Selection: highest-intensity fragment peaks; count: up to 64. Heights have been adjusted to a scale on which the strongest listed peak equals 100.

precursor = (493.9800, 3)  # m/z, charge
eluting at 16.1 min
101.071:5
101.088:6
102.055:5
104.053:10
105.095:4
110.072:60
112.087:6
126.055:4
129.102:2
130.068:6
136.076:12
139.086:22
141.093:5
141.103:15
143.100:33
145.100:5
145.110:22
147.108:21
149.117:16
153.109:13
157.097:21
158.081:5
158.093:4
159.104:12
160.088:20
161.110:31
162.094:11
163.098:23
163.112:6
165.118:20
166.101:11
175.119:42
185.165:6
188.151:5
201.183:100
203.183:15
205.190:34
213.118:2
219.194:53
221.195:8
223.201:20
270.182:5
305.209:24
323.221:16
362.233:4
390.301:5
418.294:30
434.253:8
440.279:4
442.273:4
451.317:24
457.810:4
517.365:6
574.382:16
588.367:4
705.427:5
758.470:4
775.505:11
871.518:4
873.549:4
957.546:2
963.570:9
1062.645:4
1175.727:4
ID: [iTRAQ8plex]-LVGMPAK[iTRAQ8plex]R
Est. probability: 0.99
Formula: C52[13C]14H118N18[15N]2O15S
Monoisotopic mass: 1478.9217 Da
Mass error: -2.4 ppm
Cleavages seen: 5 of 7
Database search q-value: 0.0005
Protein match: Stress-70 protein, mitochondrial-like (A0A3Q1FJP5)
Protein positions: 100-107
Organism: Acanthochromis polyacanthus
Order taken from the database: P5-K7
Peak identities:
175.119 → y1+
418.294 → b1+
574.382 → b3+
775.505 → y4+
104.053 → Imm-M
963.570 → y6+
517.365 → b2+
112.087 → Imm-R-NH3
705.427 → b4+
390.301 → a1+
758.470 → y4-NH3+
1062.645 → y7+
158.093 → y1-NH3+

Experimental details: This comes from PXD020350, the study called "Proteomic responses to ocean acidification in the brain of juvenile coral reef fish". Sample species: Acanthochromis polyacanthus. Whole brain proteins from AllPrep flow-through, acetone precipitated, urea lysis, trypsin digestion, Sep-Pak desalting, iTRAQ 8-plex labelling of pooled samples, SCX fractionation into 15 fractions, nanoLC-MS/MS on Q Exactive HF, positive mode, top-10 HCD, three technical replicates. Conditions of this sample: material: whole brain; time: juvenile, 5 weeks old; extract: protein, tryptic peptides, SCX fractionated; mixed channels: control and elevated CO2 (short-term, long-term, inter-generational) for sensitive and tolerant parental phenotypes. Protease: trypsin. Acquired on Q Exactive HF.